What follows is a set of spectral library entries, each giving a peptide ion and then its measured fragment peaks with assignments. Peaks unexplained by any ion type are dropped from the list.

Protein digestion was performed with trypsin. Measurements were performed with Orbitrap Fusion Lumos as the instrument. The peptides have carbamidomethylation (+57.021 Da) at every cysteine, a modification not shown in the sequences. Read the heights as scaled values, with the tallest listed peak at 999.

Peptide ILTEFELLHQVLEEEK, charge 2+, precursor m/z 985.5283
129.102	190	y1-H2O
147.112	235	y1
199.180	752	a2
215.140	139	int(LT)
227.175	498	b2
231.098	278	int(TE)
258.143	316	y2-H2O
266.124	135	int(HQ)
276.155	257	y2
310.212	158	b3-H2O
328.223	185	b3
378.166	217	int(TEF)
387.188	272	y3-H2O
405.200	189	y3
439.254	127	b4-H2O
478.275	127	int(LHQV)
507.211	155	int(TEFE)
534.241	212	y4
647.324	297	y5
733.381	206	b6
746.389	372	y6
757.397	129	y12^2
857.428	209	y7-NH3
874.445	280	y7
928.993	178	y15^2
1011.508	999	y8
1124.600	289	y9
1224.659	150	b10
1237.683	248	y10
1323.724	165	b11
1366.720	324	y11
1513.776	135	y12
1743.880	527	y14
Conf.: very high

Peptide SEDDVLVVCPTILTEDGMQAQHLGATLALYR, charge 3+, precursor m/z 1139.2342
175.119	223	y1
213.160	207	int(VL)
217.081	371	b2
260.106	212	int(VC)
294.180	249	int(PTI-H2O)
312.191	210	int(PTI)
330.130	367	int(DDV)
332.108	209	b3
429.124	334	b4-H2O
443.214	229	int(DDVL)
447.134	763	b4
518.208	372	a5
522.302	193	y4
528.194	418	b5-H2O
546.203	474	b5
641.275	355	b6-H2O
659.287	360	b6
736.433	222	y6
758.357	218	b7
864.491	999	y8
977.574	595	y9
1114.629	624	y10
1242.687	175	y11
1313.733	443	y12
1441.789	321	y13
1629.837	203	y15
1873.916	175	y17
1974.969	223	y18
2088.047	281	y19
2399.241	525	y22
2542.235	238	y23-NH3
2658.324	266	y24
Conf.: very high